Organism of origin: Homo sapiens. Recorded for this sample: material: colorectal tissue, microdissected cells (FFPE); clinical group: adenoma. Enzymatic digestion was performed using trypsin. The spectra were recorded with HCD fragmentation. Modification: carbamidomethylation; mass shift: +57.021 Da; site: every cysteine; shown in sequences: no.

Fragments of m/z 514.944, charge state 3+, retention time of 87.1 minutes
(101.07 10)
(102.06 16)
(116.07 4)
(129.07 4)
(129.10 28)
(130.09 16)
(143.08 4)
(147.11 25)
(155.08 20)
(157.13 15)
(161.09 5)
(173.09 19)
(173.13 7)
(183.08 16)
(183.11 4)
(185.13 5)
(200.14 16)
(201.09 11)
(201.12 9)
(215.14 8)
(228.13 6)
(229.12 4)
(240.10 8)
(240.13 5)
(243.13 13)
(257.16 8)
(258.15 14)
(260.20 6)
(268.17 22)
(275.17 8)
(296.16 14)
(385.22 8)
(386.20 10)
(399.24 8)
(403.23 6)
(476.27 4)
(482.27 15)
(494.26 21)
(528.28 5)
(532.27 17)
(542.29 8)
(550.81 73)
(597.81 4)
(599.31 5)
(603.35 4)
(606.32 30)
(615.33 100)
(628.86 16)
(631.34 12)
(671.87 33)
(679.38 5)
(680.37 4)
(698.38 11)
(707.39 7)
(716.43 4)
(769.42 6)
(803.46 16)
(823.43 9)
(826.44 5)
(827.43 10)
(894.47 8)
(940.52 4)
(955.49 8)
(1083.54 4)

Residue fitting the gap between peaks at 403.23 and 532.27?
The step is 129.04; glutamate (E) has residue mass 129.04 and matches it.

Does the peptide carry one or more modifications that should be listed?
The answer is no.

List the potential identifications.
EAIELREAVEQQK - 99%

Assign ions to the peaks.
101.07 [imm. Q], 102.06 [a1], 129.10 [y1-H2O], 130.09 [y1-NH3], 147.11 [y1], 157.13 [internal AI-CO], 173.09 [a2], 183.08 [b2-H2O], 185.13 [internal AI], 201.09 [b2], 201.12 [internal VE-CO], 215.14 [internal IE-CO], 229.12 [internal VE], 243.13 [internal IE], 257.16 [y2-H2O], 258.15 [y2-NH3], 275.17 [y2], 296.16 [b3-H2O], 385.22 [y3-H2O], 386.20 [y3-NH3], 399.24 [internal ELR], 403.23 [y3], 494.26 [y8++], 528.28 [internal ELRE], 532.27 [y4], 542.29 [y9-NH3++], 550.81 [y9++], 606.32 [y10-H2O++], 615.33 [y10++], 631.34 [y5], 671.87 [y11++], 698.38 [y12-H2O++], 707.39 [y12++], 823.43 [b7-H2O], 894.47 [b8-H2O]

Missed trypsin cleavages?
1, namely after R6.

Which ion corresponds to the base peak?
The peak at m/z 615.33 is the ion y10++, which here means the last 10 residues (ELREAVEQQK), charge 2+.